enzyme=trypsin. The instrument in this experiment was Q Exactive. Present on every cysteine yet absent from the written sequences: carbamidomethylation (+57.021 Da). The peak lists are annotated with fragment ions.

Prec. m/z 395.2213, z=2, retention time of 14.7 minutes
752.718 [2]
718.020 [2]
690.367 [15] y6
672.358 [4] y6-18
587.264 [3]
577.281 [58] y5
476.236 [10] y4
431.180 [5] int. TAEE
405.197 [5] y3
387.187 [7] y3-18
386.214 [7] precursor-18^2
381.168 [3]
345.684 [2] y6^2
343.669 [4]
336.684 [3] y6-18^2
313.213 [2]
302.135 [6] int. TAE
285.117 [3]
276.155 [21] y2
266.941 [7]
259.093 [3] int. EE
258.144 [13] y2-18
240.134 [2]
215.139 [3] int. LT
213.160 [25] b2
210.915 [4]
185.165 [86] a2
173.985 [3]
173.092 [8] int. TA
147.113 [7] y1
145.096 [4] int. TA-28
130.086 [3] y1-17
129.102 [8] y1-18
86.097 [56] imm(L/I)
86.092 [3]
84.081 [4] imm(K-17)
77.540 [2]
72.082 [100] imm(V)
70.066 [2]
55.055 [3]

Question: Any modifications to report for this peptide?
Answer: No, there is none to report.

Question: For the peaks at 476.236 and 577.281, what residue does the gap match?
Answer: The residue matching the gap of 101.045 is threonine (T), residue mass 101.048.

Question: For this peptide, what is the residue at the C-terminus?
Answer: Lysine (K).

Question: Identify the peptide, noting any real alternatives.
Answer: VLTAEEK (prob. 99%)